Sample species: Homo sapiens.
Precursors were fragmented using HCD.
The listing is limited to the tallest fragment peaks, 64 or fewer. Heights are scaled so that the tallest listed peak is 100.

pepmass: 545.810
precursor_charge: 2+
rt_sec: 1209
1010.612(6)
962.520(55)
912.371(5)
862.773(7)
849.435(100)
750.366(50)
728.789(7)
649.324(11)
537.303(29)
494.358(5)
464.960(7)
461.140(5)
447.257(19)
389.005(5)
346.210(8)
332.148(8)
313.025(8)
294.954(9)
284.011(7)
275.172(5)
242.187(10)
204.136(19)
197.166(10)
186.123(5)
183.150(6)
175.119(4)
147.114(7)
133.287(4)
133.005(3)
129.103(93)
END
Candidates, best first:
1. KLVTSDTAAGK, 0.99
Mods: none
Chemical formula: C46H83N13O17
Theoretical neutral mass: 1089.6030 Da
Share of listed intensity explained: 79%
Bond coverage: 9 of 10
Protein match: E3 ubiquitin-protein ligase RNF135 (RNF135, Q8IUD6)
Residues: 186-196
Order not shown by the fragments: S5-D6
Fragment annotation: {"y1-H2O": 129.10, "y1": 147.11, "y2-H2O": 186.12, "y2": 204.14, "b2": 242.19, "y3": 275.17, "y4": 346.21, "y5": 447.26, "prec-NH3^2": 537.30, "y7": 649.32, "y8": 750.37, "y9": 849.44, "y10": 962.52}